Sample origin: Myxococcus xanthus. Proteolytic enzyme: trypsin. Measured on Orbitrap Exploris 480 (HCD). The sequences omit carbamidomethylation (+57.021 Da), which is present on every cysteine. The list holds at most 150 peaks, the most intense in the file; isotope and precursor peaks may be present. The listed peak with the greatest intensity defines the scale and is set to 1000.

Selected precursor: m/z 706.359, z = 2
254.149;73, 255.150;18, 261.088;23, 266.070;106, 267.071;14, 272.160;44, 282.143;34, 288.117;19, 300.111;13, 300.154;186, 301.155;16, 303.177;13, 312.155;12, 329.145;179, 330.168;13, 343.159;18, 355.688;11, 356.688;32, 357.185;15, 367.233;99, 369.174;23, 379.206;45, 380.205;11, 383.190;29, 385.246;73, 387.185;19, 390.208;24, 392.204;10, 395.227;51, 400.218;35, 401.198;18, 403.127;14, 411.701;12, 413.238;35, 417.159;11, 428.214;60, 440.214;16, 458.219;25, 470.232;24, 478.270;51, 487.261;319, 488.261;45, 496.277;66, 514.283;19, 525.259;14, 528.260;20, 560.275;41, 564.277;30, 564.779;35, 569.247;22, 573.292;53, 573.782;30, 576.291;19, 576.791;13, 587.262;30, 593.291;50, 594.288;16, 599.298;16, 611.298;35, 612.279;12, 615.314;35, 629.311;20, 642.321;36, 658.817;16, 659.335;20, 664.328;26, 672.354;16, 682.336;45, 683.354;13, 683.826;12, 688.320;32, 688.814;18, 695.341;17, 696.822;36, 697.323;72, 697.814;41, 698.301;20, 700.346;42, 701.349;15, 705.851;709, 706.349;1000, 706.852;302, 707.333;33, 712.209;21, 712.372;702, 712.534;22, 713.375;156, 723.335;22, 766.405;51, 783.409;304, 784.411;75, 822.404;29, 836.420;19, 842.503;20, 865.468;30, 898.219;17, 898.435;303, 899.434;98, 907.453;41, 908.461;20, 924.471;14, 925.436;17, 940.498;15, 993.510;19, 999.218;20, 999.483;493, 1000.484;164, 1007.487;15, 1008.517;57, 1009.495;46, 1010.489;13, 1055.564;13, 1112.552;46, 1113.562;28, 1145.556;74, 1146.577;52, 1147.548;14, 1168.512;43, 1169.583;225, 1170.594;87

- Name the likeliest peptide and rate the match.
  ELGLTDAPQPSQR (99%)

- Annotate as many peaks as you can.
  - y6, 712.372
- y9, 999.483
- y4, 487.261
- y7, 783.409
- y8, 898.435
- y11, 1169.583
- b3, 300.154
- y9 13C, 1000.484
- y6 13C, 713.375
- y8 13C, 899.434
- y11 13C, 1170.594
- y7 13C, 784.411
- a4, 385.246
- b5-H2O, 496.277
- b4-H2O, 395.227
- y10, 1112.552
- b7-H2O, 682.336
- y4 13C, 488.261
- a3, 272.160
- b7, 700.346
- b9-H2O, 907.453
- b6-H2O, 611.298
- b4, 413.238
- y5, 615.314
- b3-H2O, 282.143
- y6 2+, 356.688
- y10 13C, 1113.562
- y4-NH3, 470.232
- y3, 390.208
- b6, 629.311
- b9-H2O 13C, 908.461
- internal-GLTD, 387.185
- y11-H2O 2+, 576.291
- internal-TDA, 288.117
- b5, 514.283
- internal-LTDA, 401.198
- y6-NH3, 695.341
- a7, 672.354
- b3 13C, 301.155
- b7 13C, 701.349
- y11-H2O 2+ 13C, 576.791
- y2, 303.177
- y7 2+, 392.204